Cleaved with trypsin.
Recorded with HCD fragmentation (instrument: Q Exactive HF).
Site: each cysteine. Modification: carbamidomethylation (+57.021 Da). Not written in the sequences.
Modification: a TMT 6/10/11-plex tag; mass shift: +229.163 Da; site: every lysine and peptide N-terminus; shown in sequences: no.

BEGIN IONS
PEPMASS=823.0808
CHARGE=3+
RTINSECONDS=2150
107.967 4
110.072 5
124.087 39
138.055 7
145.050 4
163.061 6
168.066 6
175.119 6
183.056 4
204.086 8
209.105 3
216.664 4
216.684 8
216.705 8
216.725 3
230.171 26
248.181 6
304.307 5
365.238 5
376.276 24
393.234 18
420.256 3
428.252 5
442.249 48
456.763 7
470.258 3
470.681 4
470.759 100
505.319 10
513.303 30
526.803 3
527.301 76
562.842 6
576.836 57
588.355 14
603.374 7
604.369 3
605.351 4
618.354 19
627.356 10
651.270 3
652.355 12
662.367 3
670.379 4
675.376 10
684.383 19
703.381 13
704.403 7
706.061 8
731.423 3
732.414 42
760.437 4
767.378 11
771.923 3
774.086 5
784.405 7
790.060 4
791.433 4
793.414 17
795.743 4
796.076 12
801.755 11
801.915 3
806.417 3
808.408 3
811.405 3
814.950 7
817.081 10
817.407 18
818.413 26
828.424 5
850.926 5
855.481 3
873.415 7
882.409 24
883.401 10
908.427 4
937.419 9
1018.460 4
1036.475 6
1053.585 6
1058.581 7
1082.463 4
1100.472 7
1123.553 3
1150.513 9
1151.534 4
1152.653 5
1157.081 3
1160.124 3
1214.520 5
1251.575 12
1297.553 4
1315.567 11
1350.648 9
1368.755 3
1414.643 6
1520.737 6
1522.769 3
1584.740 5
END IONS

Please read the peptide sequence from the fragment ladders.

The precursor ion (m/z 823.0808, charge 3+) has a neutral mass of 2466.221 Da.

y ladder, starting at 19.018 for water plus a proton, read from the C-terminus:
y1 376.276: +357.258 = K(+229.16)
y2 505.319: +129.043 = E
y3 652.355: +147.036 = M(+15.99)
y4 767.378: +115.023 = D
y5 882.409: +115.031 = D
y? 1100.472: +218.063 = a gap that could be A + M(+15.99), or M + S
y? 1214.520: +114.048 = N
y? 1315.567: +101.047 = T
Remaining mass between the last y ion and MH+: 1151.66 = a gap of unknown composition

b ladder (N-terminus first), start = proton (1.007):
b1 393.234: +392.227 = Y with the terminal +229.16
b3 603.374: +210.140 = a gap that could be L/I + P
b4 732.414: +129.040 = E
b? 1152.653: +420.239 = a gap of unknown composition

From these steps alone: Y<210.140>E<420.239>TN<218.063>DDM(ox)EK.

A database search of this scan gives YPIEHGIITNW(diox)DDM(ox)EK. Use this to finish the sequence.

The gap of 210.140 is PI, calculated 210.137.
The gap of 420.239 is HGII, calculated 420.249.
The gap of 218.063 is W(diox), calculated 218.069.
Calculated mass 2466.214 Da; observed 2466.221 Da.

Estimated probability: 0.90
Ion assignments: imm H at 110.072, whole tag at 230.171, a1 at 365.238, y1 at 376.276, b1 at 393.234, y2 at 505.319, b8^2 at 576.836, y3-64 at 588.355, b3 at 603.374, b9-18^2 at 618.354, b9^2 at 627.356, y3 at 652.355, b10-18^2 at 675.376, b10^2 at 684.383, y4-64 at 703.381, b4 at 732.414, y4 at 767.378, b11-18^2 at 784.405, b11^2 at 793.414, precursor-18^3 at 817.081, precursor-17^3 at 817.407, y5-64 at 818.413, b12^2 at 850.926, y5 at 882.409, y6-64 at 1036.475, y6-18 at 1082.463, y6 at 1100.472, b8 at 1152.653, y7 at 1214.520, y8-64 at 1251.575, y8-18 at 1297.553, y8 at 1315.567